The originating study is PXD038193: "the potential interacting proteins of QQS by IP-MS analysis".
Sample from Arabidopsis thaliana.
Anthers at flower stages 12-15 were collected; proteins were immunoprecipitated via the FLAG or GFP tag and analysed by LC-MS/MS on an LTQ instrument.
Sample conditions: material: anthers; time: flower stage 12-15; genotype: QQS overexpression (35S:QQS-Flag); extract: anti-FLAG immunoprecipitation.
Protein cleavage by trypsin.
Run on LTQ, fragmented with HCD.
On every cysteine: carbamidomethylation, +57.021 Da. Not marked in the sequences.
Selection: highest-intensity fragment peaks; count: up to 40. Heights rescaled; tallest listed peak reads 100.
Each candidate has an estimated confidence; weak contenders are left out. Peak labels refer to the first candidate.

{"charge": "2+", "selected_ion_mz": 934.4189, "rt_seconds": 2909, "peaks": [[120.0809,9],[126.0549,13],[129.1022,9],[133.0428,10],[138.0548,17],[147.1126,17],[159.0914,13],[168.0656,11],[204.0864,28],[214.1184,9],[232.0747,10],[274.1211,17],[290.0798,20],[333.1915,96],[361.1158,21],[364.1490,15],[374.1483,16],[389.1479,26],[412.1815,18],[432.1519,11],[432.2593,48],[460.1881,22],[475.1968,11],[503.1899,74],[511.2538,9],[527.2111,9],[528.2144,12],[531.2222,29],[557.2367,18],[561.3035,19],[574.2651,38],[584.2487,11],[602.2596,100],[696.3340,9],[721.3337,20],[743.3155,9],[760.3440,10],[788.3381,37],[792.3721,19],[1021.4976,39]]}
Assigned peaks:
147.11  y1 +K
333.19  y2 +W
696.33  y5 +AEY
1021.50  y8 +PEV
511.25  y8++
274.12  b2 +IC
129.10  y1-H2O
364.15  AEY internal
133.04  imm C(cam)
159.09  imm W
Potential peptides:
  ICECNGLPEVAEYWK [moderate]
Precursor neutral mass: 1866.823 Da